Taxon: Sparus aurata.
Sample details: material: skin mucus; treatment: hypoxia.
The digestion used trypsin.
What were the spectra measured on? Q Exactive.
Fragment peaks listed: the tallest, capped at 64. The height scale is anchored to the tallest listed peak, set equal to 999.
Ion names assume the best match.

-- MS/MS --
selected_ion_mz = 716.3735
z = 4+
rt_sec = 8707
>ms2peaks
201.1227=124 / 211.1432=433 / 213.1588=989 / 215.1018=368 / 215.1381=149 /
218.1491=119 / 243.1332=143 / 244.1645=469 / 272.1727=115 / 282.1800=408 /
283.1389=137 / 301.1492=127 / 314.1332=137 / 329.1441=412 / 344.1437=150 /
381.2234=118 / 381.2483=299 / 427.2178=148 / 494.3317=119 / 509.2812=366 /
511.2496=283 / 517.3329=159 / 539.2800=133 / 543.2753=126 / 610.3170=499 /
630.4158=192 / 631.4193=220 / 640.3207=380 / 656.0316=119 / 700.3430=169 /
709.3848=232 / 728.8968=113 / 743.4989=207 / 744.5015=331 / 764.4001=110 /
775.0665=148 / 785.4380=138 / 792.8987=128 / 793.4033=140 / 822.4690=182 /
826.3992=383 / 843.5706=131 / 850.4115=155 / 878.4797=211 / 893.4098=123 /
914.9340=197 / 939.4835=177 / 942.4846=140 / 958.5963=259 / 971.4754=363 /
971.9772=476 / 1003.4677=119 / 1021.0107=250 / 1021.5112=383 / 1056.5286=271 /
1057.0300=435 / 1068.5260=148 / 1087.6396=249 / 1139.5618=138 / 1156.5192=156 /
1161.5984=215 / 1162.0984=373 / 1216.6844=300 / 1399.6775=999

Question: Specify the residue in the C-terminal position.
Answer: Lysine, K.

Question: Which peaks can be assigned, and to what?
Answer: 244.1645 [y2 +PK]; 381.2234 [y3 +H]; 509.2812 [y5 +GA]; 640.3207 [y6 +M]; 826.3992 [y7 +W]; 939.4835 [y8 +L]; 1068.5260 [y9 +E]; 1139.5618 [y10 +A]; 1399.6775 [y12 +PY]; 700.3430 [y12++]; 792.8987 [y14++ +GK]; 850.4115 [y15++ +D]; 914.9340 [y16++ +E]; 971.4754 [y17++ +I]; 1021.0107 [y18++ +V]; 1056.5286 [y19++ +A]; 1161.5984 [y21++ +PL]; 213.1588 [b2 +LV]; 822.4690 [b9]; 282.1800 [PLA internal]; 301.1492 [DGK internal]; 329.1441 [VGGD internal]; 381.2483 [PLAV internal]; 494.3317 [PLAVI internal]; 793.4033 [y14++ isotope]; 971.9772 [y17++ isotope]; 1021.5112 [y18++ isotope]; 1057.0300 [y19++ isotope]; 1162.0984 [y21++ isotope]

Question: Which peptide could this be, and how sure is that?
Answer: LVVGGDPLAVIEDGKPYAELWMGAHPK, probability 99%

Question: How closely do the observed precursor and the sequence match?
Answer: The error is -4.8 ppm, given a calculated m/z of 716.3769.

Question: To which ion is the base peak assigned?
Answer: What appears at m/z 1399.6775 is y12, namely the last 12 residues (PYAELWMGAHPK), charge 1+.

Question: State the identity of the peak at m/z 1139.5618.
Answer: m/z 1139.5618 corresponds to y10, i.e. the last 10 residues (AELWMGAHPK), charge 1+.